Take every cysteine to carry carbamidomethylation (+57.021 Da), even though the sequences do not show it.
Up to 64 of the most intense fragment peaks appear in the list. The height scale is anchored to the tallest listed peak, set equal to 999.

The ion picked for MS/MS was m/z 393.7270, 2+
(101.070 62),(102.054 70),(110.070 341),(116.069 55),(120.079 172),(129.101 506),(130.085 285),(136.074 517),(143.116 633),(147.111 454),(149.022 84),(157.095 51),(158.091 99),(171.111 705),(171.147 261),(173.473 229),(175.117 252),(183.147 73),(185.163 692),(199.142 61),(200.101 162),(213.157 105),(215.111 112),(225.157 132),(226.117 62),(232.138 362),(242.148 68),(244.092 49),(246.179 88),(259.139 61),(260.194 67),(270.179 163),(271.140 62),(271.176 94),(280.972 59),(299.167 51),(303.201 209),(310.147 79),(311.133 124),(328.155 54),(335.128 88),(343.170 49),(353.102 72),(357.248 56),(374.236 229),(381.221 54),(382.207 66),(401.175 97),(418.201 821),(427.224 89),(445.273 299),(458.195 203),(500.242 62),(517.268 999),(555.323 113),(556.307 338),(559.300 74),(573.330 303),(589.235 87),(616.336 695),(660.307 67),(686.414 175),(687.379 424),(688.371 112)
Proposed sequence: VAVVGEGR (very strong, 99%)
PTMs: none | Theoretical neutral mass: 785.4396 Da | Precursor error: -0.1 ppm | Share of listed intensity explained: 49% | Cleavages seen: 6 of 7 | Protein: WD repeat-containing 1 (ROHU_006831, A0A498MMT5) | Position in protein: 117-124 | Species: Labeo rohita | Precursor neutral mass: 785.439 Da | Residues whose order the peaks leave open: G5-E6
Identified fragments: 517.27: y5; 418.20: y4; 171.11: b2; 616.34: y6; 143.12: a2; 129.10: internal VG-CO; 687.38: y7; 232.14: y2; 171.15: internal VV-CO; 175.12: y1; 270.18: b3; 215.11: y2-NH3; 158.09: y1-NH3; 401.18: y4-NH3; 102.05: immonium E; 500.24: y5-NH3; 259.14: y5++; 199.14: internal VV; 157.10: internal VG; 244.09: internal GEG; 343.17: y3-H2O
Likely interfering peptide: VLQAAGVK/2 at m/z 393.25, with 147.11: y1; 213.16: b2; 246.18: y2; 303.20: y3; 374.24: y4; 445.27: y5; 573.33: y6; 686.41: y7

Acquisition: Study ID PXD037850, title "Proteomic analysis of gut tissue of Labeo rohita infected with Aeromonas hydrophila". Biological source: Labeo rohita. Proteolysis: trypsin. Recorded with HCD fragmentation (instrument: Orbitrap Fusion).